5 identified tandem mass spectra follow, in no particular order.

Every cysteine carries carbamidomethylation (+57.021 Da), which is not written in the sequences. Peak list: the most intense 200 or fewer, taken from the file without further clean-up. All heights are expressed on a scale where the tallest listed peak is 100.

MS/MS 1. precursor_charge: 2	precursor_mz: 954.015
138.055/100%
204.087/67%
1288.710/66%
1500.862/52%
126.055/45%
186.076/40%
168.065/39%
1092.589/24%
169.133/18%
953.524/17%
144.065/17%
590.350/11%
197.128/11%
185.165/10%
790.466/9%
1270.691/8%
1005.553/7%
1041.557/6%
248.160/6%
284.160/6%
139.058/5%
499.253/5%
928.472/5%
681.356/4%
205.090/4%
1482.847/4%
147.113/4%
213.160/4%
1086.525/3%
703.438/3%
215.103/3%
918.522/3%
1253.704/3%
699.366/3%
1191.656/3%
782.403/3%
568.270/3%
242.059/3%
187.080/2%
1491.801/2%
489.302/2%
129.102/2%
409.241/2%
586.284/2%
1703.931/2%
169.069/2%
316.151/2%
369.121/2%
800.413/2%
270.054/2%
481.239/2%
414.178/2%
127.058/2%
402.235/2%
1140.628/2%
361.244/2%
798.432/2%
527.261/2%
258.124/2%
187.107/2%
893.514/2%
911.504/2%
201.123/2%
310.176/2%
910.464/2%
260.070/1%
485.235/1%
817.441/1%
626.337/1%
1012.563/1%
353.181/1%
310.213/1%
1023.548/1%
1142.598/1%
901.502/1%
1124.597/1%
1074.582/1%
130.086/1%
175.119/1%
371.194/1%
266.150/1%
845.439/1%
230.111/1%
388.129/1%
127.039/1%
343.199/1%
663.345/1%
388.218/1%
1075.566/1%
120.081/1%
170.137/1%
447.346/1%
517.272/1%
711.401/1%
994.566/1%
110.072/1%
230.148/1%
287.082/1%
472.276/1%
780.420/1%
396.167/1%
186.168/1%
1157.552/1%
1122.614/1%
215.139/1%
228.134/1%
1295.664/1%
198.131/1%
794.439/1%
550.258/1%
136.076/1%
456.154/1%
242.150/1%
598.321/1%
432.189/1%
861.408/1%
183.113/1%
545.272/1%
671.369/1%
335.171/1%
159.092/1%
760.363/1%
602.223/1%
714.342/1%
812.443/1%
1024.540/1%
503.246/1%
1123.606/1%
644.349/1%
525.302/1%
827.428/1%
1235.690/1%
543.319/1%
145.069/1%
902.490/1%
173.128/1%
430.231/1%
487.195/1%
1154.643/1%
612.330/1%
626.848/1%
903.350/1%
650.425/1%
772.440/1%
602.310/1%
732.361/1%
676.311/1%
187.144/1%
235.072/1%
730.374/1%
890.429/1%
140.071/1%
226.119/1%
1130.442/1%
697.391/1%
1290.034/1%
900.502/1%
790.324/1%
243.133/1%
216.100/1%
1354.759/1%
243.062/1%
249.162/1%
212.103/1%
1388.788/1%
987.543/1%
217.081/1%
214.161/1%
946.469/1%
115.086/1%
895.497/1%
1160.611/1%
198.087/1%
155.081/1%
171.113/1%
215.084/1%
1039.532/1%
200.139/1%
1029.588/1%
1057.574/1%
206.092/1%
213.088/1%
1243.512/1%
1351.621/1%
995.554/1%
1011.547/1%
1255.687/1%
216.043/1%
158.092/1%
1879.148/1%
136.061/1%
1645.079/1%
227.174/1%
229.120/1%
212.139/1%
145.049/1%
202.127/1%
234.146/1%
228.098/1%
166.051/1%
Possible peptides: {"LVPVSSQSITQITK and O-linked sugar of composition HexNAc2 (+406.159 Da), position not fixed by the fragments": 0.90}
Observed mass: 1906.015 Da
Fragment ions: 138.06 -> ox HexNAc fragment | 204.09 -> ox HexNAc | 1288.71 -> y12 | 1500.86 -> Y0 | 186.08 -> ox HexNAc-H2O | 168.07 -> ox HexNAc-2H2O | 1092.59 -> y10 | 169.13 -> internal-VP-28 | 144.07 -> ox HexNAc fragment | 590.35 -> y5 | 197.13 -> internal-VP | 185.17 -> a2 | 790.47 -> y7 | 1270.69 -> y12-18 | 1005.55 -> y9 | 248.16 -> y2 | 284.16 -> internal-PVS | 139.06 -> ox HexNAc fragment isotope | 499.25 -> internal-PVSSQ | 205.09 -> ox HexNAc isotope | 147.11 -> y1 | 213.16 -> b2 | 703.44 -> y6 | 918.52 -> y8 | 1253.70 -> b12 | 1191.66 -> y11 | 187.08 -> ox HexNAc-H2O isotope | 489.30 -> y4 | 129.10 -> y1-18 | 586.28 -> internal-PVSSQS | 1703.93 -> Y1 | 169.07 -> ox HexNAc-2H2O isotope | 1140.63 -> b11 | 361.24 -> y3 | 798.43 -> b8 | 187.11 -> internal-VS | 893.51 -> b9-18 | 201.12 -> internal-SI | 1012.56 -> b10 | 310.21 -> b3 | 901.50 -> y8-17 | 1074.58 -> y10-18 | 130.09 -> y1-17 | 371.19 -> internal-PVSS | 266.15 -> internal-PVS-18 | 230.11 -> internal-TQ | 343.20 -> internal-ITQ | 1075.57 -> y10-17 | 170.14 -> internal-VP-28 isotope | 230.15 -> y2-18 | 186.17 -> a2 isotope | 215.14 -> internal-IT | 198.13 -> internal-VP isotope | 242.15 -> internal-QI | 183.11 -> internal-SI-18 | 145.07 -> ox HexNAc fragment isotope | 173.13 -> internal-SI-28 | 430.23 -> internal-QSIT | 187.14 -> internal-IT-28 | 216.10 -> internal-SQ | 249.16 -> y2 isotope | 212.10 -> internal-TQ-18 | 214.16 -> b2 isotope | 198.09 -> internal-SQ-18 | 206.09 -> ox HexNAc 2nd isotope | 202.13 -> internal-SI isotope

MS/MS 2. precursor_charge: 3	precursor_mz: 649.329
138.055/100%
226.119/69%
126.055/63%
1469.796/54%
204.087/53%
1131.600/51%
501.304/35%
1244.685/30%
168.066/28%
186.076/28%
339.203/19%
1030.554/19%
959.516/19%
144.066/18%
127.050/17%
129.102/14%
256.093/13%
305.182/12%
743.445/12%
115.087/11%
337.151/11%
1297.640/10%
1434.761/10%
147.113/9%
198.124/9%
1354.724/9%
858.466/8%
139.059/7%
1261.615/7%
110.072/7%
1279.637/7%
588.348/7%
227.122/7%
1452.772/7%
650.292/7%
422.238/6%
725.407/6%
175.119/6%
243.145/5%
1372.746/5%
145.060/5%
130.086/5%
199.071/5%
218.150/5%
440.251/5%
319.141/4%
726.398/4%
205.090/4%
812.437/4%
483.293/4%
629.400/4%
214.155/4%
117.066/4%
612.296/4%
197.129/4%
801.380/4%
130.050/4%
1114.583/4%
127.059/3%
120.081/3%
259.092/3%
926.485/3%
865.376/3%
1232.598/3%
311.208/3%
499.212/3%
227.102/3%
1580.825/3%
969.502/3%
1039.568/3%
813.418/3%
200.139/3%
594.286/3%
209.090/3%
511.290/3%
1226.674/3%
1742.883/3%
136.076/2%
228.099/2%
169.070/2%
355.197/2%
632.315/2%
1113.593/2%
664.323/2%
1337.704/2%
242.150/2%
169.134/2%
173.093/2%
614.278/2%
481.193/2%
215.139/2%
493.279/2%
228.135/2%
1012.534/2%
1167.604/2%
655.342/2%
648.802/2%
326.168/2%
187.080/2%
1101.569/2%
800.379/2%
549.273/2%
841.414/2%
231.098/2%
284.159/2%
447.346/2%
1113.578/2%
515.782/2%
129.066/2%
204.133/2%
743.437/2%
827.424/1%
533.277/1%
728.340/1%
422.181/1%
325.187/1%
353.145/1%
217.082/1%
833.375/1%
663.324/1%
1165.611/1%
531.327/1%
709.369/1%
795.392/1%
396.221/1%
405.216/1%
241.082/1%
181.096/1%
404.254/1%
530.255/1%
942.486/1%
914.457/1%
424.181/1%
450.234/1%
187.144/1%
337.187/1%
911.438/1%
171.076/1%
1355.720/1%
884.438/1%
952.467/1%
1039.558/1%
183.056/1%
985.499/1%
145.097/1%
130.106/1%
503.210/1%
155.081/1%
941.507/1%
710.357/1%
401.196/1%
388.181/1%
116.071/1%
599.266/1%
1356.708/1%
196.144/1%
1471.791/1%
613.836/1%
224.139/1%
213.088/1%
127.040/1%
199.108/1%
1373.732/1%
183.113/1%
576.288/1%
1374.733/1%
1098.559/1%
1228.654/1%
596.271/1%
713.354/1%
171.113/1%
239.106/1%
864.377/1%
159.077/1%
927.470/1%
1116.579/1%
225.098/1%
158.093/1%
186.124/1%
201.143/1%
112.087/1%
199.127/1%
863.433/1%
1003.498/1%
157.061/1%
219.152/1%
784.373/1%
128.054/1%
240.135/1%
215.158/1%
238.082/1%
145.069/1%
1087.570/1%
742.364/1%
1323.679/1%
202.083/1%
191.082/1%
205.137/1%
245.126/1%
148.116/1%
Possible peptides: {"GSEPQITATDNKPVSAK + O-linked sugar of composition HexNAc1 (+203.079 Da) (site open)": 0.90}
Observed mass: 1944.965 Da
Fragment ions: 138.06 -> ox HexNAc fragment | 226.12 -> internal-PQ | 1469.80 -> y14 | 204.09 -> ox HexNAc | 1131.60 -> y11 | 501.30 -> y5 | 1244.69 -> y12 | 168.07 -> ox HexNAc-2H2O | 186.08 -> ox HexNAc-H2O | 339.20 -> internal-PQI | 1030.55 -> y10 | 959.52 -> y9 | 144.07 -> ox HexNAc fragment | 127.05 -> b2-18 | 129.10 -> y1-18 | 256.09 -> b3-18 | 305.18 -> y3 | 743.45 -> y7 | 147.11 -> y1 | 198.12 -> internal-PQ-28 | 1354.72 -> y13-18 | 858.47 -> y8 | 139.06 -> ox HexNAc fragment isotope | 227.12 -> internal-PQ isotope | 1452.77 -> y14-17 | 243.15 -> internal-NK | 1372.75 -> y13 | 145.06 -> b2 | 130.09 -> y1-17 | 199.07 -> internal-SE-18 | 218.15 -> y2 | 440.25 -> internal-PQIT | 726.40 -> y14-18^2+ | 205.09 -> ox HexNAc isotope | 483.29 -> y5-18 | 629.40 -> y6 | 117.07 -> a2 | 612.30 -> b6 | 197.13 -> internal-PV | 1114.58 -> y11-17 | 499.21 -> b5 | 227.10 -> internal-EP | 1580.83 -> y15-18 | 200.14 -> y2-18 | 594.29 -> b6-18 | 209.09 -> internal-EP-18 | 511.29 -> internal-PQITA | 1226.67 -> y12-18 | 1742.88 -> Y0 | 169.07 -> ox HexNAc-2H2O isotope | 355.20 -> internal-PVSA | 1113.59 -> y11-18 | 242.15 -> y5-18^2+ | 169.13 -> internal-PV-28 | 173.09 -> internal-TA | 215.14 -> internal-IT | 1012.53 -> y10-18 | 187.08 -> ox HexNAc-H2O isotope | 284.16 -> internal-PVS | 515.78 -> y10^2+ | 217.08 -> internal-SE | 187.14 -> internal-IT-28 | 1355.72 -> y13-18 isotope | 145.10 -> internal-TA-28 | 130.11 -> y1-18 isotope | 155.08 -> internal-TA-18 | 199.11 -> internal-EP-28 | 159.08 -> internal-SA | 201.14 -> y2-18 isotope | 199.13 -> internal-PQ-28 isotope | 219.15 -> y2 isotope | 128.05 -> b2-18 isotope | 145.07 -> ox HexNAc fragment isotope | 148.12 -> y1 isotope

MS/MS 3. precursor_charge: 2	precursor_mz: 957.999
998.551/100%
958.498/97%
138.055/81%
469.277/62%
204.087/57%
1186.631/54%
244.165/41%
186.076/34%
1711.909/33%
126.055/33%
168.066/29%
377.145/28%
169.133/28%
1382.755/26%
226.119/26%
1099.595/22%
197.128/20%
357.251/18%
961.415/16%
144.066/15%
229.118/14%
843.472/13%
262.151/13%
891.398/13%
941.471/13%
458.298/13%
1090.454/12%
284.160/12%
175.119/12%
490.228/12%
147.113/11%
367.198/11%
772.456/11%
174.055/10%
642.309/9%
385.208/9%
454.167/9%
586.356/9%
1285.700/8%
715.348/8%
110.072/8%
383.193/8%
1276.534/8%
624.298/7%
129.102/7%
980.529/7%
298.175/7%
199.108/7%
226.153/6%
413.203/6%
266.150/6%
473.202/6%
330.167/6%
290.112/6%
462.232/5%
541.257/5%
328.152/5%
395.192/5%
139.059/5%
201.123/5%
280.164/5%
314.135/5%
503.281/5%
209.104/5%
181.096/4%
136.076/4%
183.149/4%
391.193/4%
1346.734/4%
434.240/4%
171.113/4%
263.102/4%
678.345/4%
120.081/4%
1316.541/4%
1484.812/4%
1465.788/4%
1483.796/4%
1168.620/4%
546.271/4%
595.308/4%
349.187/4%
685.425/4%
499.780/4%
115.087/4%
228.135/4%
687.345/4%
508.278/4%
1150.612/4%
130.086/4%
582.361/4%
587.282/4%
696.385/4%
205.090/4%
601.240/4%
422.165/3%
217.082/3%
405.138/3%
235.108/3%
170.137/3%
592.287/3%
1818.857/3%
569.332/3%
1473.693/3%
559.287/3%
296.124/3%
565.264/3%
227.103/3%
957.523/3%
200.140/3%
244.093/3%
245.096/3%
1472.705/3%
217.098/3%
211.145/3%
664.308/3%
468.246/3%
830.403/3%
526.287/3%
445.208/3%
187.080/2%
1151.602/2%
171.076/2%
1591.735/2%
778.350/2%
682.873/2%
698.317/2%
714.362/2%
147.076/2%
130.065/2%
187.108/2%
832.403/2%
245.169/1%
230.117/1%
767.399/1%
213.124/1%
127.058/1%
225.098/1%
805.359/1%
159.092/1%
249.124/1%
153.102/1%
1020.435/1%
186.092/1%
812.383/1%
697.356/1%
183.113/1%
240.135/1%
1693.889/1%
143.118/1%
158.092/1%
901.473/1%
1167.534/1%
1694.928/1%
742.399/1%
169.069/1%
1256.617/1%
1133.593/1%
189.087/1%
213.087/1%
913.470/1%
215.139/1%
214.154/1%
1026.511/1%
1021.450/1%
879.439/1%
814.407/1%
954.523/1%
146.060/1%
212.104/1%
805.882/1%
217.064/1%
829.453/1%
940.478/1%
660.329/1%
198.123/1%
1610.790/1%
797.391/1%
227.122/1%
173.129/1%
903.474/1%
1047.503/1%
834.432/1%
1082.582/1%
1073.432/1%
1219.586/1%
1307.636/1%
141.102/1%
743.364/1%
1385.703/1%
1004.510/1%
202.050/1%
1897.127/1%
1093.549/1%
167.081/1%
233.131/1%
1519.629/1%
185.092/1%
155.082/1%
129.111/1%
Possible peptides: {"IDTPVSTPESVQTPIK + O-linked sugar of composition HexNAc1 (+203.079 Da) (site open)": 0.90}
Observed mass: 1913.983 Da
Fragment ions: 998.55 -> y9 | 138.06 -> ox HexNAc fragment | 204.09 -> ox HexNAc | 1186.63 -> y11 | 186.08 -> ox HexNAc-H2O | 1711.91 -> Y0 | 168.07 -> ox HexNAc-2H2O | 169.13 -> internal-PV-28 | 1382.76 -> y13 | 1099.60 -> y10 | 197.13 -> internal-PV | 357.25 -> y3 | 144.07 -> ox HexNAc fragment | 229.12 -> b2 | 458.30 -> y4 | 284.16 -> internal-PVS | 147.11 -> y1 | 772.46 -> y7 | 642.31 -> internal-PESVQT | 385.21 -> internal-TPVS | 586.36 -> y5 | 1285.70 -> y12 | 129.10 -> y1-18 | 298.18 -> internal-TPV | 199.11 -> internal-TP | 413.20 -> internal-DTPV | 266.15 -> internal-PVS-18 | 330.17 -> b3 | 328.15 -> internal-TPE | 139.06 -> ox HexNAc fragment isotope | 201.12 -> a2 | 280.16 -> internal-TPV-18 | 314.14 -> internal-DTP | 181.10 -> internal-TP-18 | 183.15 -> internal-PI-28 | 171.11 -> internal-TP-28 | 1465.79 -> y14-18 | 1483.80 -> y14 | 1168.62 -> y11-18 | 595.31 -> b6-18 | 685.43 -> y6 | 499.78 -> y9^2+ | 228.14 -> internal-VQ | 508.28 -> b5-18 | 130.09 -> y1-17 | 205.09 -> ox HexNAc isotope | 217.08 -> internal-DT | 170.14 -> internal-PV-28 isotope | 569.33 -> y5-17 | 296.12 -> internal-DTP-18 | 227.10 -> internal-PE | 200.14 -> internal-VQ-28 | 211.15 -> internal-PI | 187.08 -> ox HexNAc-H2O isotope | 171.08 -> internal-ST-18 | 187.11 -> internal-VS | 169.07 -> ox HexNAc-2H2O isotope | 189.09 -> internal-ST

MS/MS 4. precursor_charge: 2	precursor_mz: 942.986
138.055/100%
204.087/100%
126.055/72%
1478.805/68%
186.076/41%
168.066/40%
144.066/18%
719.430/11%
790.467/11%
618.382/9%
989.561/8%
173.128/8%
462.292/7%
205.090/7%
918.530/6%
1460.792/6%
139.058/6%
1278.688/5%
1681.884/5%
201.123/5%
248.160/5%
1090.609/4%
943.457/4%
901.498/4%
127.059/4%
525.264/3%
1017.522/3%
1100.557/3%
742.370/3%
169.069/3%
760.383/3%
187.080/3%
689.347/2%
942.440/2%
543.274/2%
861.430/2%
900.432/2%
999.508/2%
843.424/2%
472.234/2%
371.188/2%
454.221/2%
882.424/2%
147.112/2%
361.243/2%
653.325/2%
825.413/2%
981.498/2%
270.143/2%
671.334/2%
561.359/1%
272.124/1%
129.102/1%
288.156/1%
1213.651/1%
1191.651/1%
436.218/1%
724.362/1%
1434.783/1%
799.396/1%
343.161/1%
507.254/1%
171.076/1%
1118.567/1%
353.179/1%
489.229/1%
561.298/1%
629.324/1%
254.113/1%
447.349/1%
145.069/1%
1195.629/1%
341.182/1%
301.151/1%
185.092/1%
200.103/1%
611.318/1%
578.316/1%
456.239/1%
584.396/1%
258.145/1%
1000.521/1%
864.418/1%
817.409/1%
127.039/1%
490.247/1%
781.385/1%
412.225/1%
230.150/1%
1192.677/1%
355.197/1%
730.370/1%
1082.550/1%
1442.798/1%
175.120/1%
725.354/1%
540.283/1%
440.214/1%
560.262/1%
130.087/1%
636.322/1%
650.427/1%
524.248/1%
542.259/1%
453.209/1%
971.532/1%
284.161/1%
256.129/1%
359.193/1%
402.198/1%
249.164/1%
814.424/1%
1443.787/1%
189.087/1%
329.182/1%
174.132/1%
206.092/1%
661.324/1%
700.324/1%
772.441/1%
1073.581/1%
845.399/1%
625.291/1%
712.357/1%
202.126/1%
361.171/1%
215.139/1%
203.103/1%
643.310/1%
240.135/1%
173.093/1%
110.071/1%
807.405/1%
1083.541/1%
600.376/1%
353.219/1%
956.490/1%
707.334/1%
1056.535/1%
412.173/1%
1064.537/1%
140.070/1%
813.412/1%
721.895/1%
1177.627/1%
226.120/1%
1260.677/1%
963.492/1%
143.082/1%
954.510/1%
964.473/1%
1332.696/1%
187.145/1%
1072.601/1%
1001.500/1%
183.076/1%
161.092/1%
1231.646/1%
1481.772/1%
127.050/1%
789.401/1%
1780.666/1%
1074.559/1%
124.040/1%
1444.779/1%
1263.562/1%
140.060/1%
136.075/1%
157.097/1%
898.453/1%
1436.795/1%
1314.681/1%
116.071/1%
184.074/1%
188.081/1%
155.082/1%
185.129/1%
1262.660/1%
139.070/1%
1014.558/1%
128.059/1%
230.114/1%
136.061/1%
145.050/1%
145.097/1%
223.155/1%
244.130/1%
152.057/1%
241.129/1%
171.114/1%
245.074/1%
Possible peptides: {"SLSTTAQATGVTITK and O-linked sugar of composition HexNAc2 (+406.159 Da), position not fixed by the fragments": 0.90}
Observed mass: 1883.957 Da
Fragment ions: 138.06 -> ox HexNAc fragment | 204.09 -> ox HexNAc | 1478.81 -> Y0 | 186.08 -> ox HexNAc-H2O | 168.07 -> ox HexNAc-2H2O | 144.07 -> ox HexNAc fragment | 719.43 -> y7 | 790.47 -> y8 | 618.38 -> y6 | 989.56 -> y10 | 173.13 -> a2 | 462.29 -> y4 | 205.09 -> ox HexNAc isotope | 918.53 -> y9 | 139.06 -> ox HexNAc fragment isotope | 1278.69 -> y13 | 1681.88 -> Y1 | 201.12 -> b2 | 248.16 -> y2 | 1090.61 -> y11 | 901.50 -> y9-17 | 1017.52 -> b11 | 1100.56 -> b12-18 | 742.37 -> b8-18 | 169.07 -> ox HexNAc-2H2O isotope | 760.38 -> b8 | 187.08 -> ox HexNAc-H2O isotope | 689.35 -> b7 | 543.27 -> b6-18 | 861.43 -> b9 | 999.51 -> b11-18 | 843.42 -> b9-18 | 371.19 -> b4-18 | 147.11 -> y1 | 361.24 -> y3 | 270.14 -> b3-18 | 671.33 -> b7-18 | 561.36 -> y5 | 129.10 -> y1-18 | 288.16 -> b3 | 1213.65 -> b13-18 | 1191.65 -> y12 | 171.08 -> internal-ST-18 | 1118.57 -> b12 | 145.07 -> ox HexNAc fragment isotope | 301.15 -> internal-TAQ | 185.09 -> internal-TT-18 | 200.10 -> internal-AQ | 258.15 -> internal-TGV | 230.15 -> y2-18 | 359.19 -> internal-TGVT | 402.20 -> internal-TTAQ | 249.16 -> y2 isotope | 189.09 -> internal-ST | 329.18 -> internal-ATGV | 174.13 -> a2 isotope | 206.09 -> ox HexNAc 2nd isotope | 202.13 -> b2 isotope | 361.17 -> internal-STTA | 215.14 -> internal-TI | 203.10 -> internal-TT | 240.14 -> internal-TGV-18 | 173.09 -> internal-TA | 187.15 -> internal-TI-28 | 161.09 -> internal-ST-28 | 140.06 -> ox HexNAc fragment 2nd isotope | 157.10 -> internal-GV | 188.08 -> ox HexNAc-H2O 2nd isotope | 155.08 -> internal-TA-18 | 230.11 -> internal-ATG | 145.10 -> internal-TA-28

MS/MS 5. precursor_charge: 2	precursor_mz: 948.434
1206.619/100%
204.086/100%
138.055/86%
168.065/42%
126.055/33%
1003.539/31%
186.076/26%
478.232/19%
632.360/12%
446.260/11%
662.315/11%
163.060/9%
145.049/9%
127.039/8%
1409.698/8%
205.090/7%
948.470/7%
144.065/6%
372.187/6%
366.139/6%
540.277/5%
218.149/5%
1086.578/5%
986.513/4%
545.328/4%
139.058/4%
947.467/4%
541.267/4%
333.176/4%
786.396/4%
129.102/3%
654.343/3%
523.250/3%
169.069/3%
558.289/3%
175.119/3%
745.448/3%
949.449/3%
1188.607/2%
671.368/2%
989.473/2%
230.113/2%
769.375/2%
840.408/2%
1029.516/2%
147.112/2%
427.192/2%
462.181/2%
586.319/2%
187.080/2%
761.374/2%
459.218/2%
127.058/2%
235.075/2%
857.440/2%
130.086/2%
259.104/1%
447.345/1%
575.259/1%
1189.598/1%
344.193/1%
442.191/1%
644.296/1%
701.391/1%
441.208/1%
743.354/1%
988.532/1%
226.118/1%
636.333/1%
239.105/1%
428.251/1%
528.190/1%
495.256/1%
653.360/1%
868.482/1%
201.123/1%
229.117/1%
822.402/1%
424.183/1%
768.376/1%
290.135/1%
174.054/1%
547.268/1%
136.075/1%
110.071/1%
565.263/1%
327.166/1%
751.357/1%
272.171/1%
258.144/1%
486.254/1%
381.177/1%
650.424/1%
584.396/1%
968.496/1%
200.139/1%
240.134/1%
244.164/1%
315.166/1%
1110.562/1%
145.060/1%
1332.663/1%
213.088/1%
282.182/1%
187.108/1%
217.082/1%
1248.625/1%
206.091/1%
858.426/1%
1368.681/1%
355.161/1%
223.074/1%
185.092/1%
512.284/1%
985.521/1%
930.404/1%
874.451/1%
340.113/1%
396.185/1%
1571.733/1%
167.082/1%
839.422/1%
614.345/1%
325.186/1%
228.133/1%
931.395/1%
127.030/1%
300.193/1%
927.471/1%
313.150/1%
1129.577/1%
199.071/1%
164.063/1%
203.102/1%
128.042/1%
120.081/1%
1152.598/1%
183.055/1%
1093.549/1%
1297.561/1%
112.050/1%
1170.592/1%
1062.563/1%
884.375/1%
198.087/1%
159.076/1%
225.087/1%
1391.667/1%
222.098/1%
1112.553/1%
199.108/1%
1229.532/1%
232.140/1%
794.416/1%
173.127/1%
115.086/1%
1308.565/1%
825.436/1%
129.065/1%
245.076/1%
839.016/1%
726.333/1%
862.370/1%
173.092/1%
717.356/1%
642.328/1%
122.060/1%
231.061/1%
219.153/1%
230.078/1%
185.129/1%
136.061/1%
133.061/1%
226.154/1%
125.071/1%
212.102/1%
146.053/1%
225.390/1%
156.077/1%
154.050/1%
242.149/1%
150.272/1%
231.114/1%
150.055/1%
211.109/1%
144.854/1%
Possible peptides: {"SGN(HexNAc2Hex3)ISVLDAK": 0.90}
Modified residues: an N-glycan of composition HexNAc2Hex3 on N3; Chemical formula: C76H130N14O41; Explained intensity: 72%; Bonds covered: 7 of 9; Observed mass: 1894.853 Da
Fragment ions: 1206.62 -> Y1 | 204.09 -> ox HexNAc | 138.06 -> ox HexNAc fragment | 168.07 -> ox HexNAc-2H2O | 1003.54 -> Y0 | 186.08 -> ox HexNAc-H2O | 632.36 -> y6 | 446.26 -> y4 | 1409.70 -> Y2 | 205.09 -> ox HexNAc isotope | 144.07 -> ox HexNAc fragment | 372.19 -> b4 | 366.14 -> ox HexHexNAc | 540.28 -> b6-18 | 218.15 -> y2 | 545.33 -> y5 | 139.06 -> ox HexNAc fragment isotope | 333.18 -> y3 | 786.40 -> b8 | 129.10 -> y1-18 | 654.34 -> b7-17 | 169.07 -> ox HexNAc-2H2O isotope | 558.29 -> b6 | 745.45 -> y7 | 671.37 -> b7 | 769.38 -> b8-17 | 840.41 -> b9-17 | 147.11 -> y1 | 187.08 -> ox HexNAc-H2O isotope | 459.22 -> b5 | 857.44 -> b9 | 130.09 -> y1-17 | 259.10 -> b3 | 344.19 -> a4 | 442.19 -> b5-17 | 441.21 -> b5-18 | 428.25 -> y4-18 | 201.12 -> internal-IS | 229.12 -> internal-LD | 200.14 -> y2-18 | 315.17 -> y3-18 | 282.18 -> internal-ISV-18 | 187.11 -> internal-SV | 206.09 -> ox HexNAc 2nd isotope | 228.13 -> internal-NI | 300.19 -> internal-ISV | 173.13 -> internal-IS-28 | 219.15 -> y2 isotope

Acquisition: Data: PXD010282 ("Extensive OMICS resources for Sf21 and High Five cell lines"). Organisms in this study: Spodoptera frugiperda and Trichoplusia ni. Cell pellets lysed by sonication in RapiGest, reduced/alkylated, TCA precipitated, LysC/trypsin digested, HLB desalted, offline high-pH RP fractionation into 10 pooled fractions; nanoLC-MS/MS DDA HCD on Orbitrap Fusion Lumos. Proteins were subjected to digestion with trypsin. Multiply charged fragments may be listed at their singly charged m/z, since the data were charge-deconvoluted.